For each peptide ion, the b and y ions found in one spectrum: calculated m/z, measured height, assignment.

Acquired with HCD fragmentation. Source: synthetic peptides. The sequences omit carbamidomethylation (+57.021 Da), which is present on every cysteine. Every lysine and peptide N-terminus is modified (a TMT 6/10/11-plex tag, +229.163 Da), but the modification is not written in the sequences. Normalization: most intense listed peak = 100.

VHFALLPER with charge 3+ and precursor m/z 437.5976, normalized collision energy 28
1) 175.119 = 16 (y1)
2) 201.111 = 8 (y3^2)
3) 233.652 = 25 (b2^2)
4) 257.653 = 3 (y4^2)
5) 304.162 = 2 (y2)
6) 307.187 = 67 (b3^2)
7) 329.239 = 13 (b1)
8) 342.705 = 100 (b4^2)
9) 399.247 = 29 (b5^2)
10) 401.214 = 64 (y3)
11) 455.789 = 2 (b6^2)
12) 466.298 = 61 (b2)
13) 514.298 = 22 (y4)
14) 613.366 = 3 (b3)
15) 627.382 = 28 (y5)
16) 684.403 = 8 (b4)
17) 698.420 = 18 (y6)
18) 797.487 = 4 (b5)
19) 845.488 = 3 (y7)

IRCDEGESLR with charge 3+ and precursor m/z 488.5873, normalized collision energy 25
1) 175.119 = 35 (y1)
2) 250.181 = 9 (b2^2)
3) 288.203 = 3 (y2)
4) 330.197 = 5 (b3^2)
5) 343.254 = 3 (b1)
6) 375.235 = 20 (y3)
7) 387.710 = 100 (b4^2)
8) 452.231 = 24 (b5^2)
9) 480.742 = 4 (b6^2)
10) 504.278 = 7 (y4)
11) 545.263 = 30 (b7^2)
12) 561.299 = 35 (y5)
13) 588.779 = 43 (b8^2)
14) 645.321 = 45 (b9^2)
15) 690.342 = 55 (y6)
16) 805.369 = 8 (y7)
17) 965.399 = 5 (y8)
18) 1176.552 = 3 (b8)

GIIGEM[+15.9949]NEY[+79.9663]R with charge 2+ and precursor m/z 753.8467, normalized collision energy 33
1) 175.119 = 59 (y1)
2) 287.192 = 44 (b1)
3) 400.276 = 95 (b2)
4) 418.149 = 100 (y2)
5) 513.360 = 76 (b3)
6) 547.191 = 6 (y3)
7) 570.381 = 23 (b4)
8) 661.234 = 16 (y4)
9) 699.424 = 70 (b5)
10) 808.270 = 10 (y5)
11) 846.459 = 11 (b6)
12) 994.334 = 15 (y7)
13) 1089.545 = 12 (b8)
14) 1107.418 = 7 (y8)